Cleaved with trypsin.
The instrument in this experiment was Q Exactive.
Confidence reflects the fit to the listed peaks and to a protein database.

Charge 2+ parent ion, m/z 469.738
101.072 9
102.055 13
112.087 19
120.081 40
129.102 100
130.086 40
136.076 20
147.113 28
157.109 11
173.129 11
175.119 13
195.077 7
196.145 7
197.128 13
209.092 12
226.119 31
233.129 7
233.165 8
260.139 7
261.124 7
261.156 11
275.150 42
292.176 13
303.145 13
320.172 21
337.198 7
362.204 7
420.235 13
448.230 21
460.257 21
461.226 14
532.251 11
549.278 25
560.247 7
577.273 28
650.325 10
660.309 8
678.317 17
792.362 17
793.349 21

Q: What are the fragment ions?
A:
m/z 147.113: y1+ +K
m/z 261.156: y2+ +N
m/z 362.204: y3+ +T
m/z 320.172: b2+ +RY
m/z 448.230: b3+ +Q
m/z 577.273: b4+ +E
m/z 678.317: b5+ +T
m/z 792.362: b6+ +N
m/z 129.102: y1-H2O+
m/z 130.086: y1-NH3+
m/z 303.145: b2-NH3+
m/z 560.247: b4-NH3+
m/z 660.309: b5-H2O+
m/z 292.176: a2+
m/z 420.235: a3+
m/z 549.278: a4+
m/z 650.325: a5+
m/z 461.226: precursor-NH3++
m/z 101.072: Q immonium
m/z 102.055: E immonium
m/z 112.087: R-NH3 immonium
m/z 136.076: Y immonium

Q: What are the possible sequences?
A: RYQETNK
Match confidence: confident, 99%

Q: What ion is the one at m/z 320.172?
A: The peak at m/z 320.172 is the ion b2+, which here means the first 2 residues (RY), charge 1+.

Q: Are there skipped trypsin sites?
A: 1, C-terminal to R1.

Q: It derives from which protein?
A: Myosin heavy chain (Q04009), residues 1839 to 1845; it is shared, with other genes numbering 2.